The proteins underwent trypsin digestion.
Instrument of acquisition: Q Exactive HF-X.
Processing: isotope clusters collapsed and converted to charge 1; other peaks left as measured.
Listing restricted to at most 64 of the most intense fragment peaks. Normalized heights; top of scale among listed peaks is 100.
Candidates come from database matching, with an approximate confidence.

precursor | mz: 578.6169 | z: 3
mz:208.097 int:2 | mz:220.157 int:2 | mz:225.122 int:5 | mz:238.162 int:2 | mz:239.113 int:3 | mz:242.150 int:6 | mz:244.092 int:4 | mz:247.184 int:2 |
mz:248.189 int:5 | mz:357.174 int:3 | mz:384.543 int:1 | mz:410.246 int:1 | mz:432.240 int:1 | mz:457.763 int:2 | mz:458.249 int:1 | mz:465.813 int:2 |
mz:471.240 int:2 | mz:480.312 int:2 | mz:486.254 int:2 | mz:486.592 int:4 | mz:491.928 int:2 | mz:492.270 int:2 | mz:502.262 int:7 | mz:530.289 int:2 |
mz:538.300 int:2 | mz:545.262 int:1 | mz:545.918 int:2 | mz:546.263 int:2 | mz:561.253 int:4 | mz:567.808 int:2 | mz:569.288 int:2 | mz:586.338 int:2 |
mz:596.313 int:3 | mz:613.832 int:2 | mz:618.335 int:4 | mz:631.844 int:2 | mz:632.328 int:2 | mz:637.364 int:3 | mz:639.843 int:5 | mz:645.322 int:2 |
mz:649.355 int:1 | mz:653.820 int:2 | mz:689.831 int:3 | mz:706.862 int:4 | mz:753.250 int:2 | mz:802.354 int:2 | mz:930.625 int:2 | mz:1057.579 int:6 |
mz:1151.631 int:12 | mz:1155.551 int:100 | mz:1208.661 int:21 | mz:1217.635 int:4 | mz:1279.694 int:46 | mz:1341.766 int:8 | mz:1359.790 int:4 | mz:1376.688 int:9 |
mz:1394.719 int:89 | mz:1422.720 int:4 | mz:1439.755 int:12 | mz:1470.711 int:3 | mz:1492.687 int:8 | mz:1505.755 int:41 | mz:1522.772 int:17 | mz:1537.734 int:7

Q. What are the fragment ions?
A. 1394.719 [y(14)-H3PO4+] | 1279.694 [y(13)-H3PO4+] | 1208.661 [y(12)-H3PO4+] | 1522.772 [y(15)-H3PO4+] | 1151.631 [y(11)-H3PO4+] | 1492.687 [y(14)+] | 242.150 [b(2)+] | 225.122 [b(2)-NH3+] | 244.092 [internal QD] | 637.364 [y(6)+] | 357.174 [b(3)+] | 538.300 [y(5)+] | 653.820 [y(12)++] | 457.763 [y(8)++] | 238.162 [y(2)+] | 802.354 [y(15)-NH3++] | 492.270 [y(9)-H3PO4++] | 410.246 [y(4)+]

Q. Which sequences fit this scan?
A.
  IQDAGPAS(ph)R(+6)DVQATGR(+6), probability 0.99

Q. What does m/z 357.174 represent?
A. m/z 357.174 is labelled b(3)+, which refers to the first 3 residues (IQD), charge 1+.

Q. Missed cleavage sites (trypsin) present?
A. It has none.

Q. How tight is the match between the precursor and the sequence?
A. The computed m/z is 578.6172; the error is therefore -0.4 ppm.